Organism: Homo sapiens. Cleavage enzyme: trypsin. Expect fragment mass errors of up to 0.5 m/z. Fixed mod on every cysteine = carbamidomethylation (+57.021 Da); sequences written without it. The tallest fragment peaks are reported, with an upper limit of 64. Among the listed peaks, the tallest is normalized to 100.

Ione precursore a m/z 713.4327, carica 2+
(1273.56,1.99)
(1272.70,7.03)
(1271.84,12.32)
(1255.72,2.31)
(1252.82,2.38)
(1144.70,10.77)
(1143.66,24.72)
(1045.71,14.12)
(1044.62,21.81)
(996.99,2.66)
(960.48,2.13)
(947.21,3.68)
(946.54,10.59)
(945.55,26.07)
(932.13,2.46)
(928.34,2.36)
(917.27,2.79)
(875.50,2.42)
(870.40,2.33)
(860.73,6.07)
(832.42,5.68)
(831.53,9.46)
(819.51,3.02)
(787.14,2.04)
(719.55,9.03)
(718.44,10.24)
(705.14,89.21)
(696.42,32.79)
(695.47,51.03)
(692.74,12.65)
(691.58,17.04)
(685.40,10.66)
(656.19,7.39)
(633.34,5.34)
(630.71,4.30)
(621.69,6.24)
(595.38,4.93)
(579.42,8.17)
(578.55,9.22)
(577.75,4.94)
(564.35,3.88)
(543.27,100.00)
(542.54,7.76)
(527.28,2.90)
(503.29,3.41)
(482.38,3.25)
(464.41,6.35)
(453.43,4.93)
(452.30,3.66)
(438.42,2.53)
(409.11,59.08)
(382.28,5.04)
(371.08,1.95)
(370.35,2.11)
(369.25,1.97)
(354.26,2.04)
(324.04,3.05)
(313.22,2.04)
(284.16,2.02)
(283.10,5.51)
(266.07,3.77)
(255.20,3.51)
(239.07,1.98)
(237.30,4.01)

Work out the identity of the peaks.
y6+ (718.44), y7+ +I (831.53), y8+ +N (945.55), y9+ +V (1044.62), y10+ +V (1143.66), y11+ +Q (1271.84), b2+ +[+26.0157]-KQ (283.10), b3+ +V (382.28), b5+ +VN (595.38), y3-H2O+ (369.25), y3-NH3+ (370.35), b2-NH3+ (266.07), b8-NH3+ (875.50), a2+ (255.20), a3+ (354.26), a4+ (453.43), y7+ isotope (832.42), y8+ isotope (946.54), y9+ isotope (1045.71), y10+ isotope (1144.70), y11+ isotope (1272.70)

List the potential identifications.
1) [+26.0157]-KQVVNIPSFIVR (confidence 85%)
2) other (confidence 15%)

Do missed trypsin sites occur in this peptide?
1, located after K1.

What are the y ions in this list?
y6, y7, y8, y9, y10 and y11.

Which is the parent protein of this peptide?
Small ribosomal subunit protein uS4 (RPS9, P46781), residues 139 to 150.

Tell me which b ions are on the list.
b2, b3 and b5.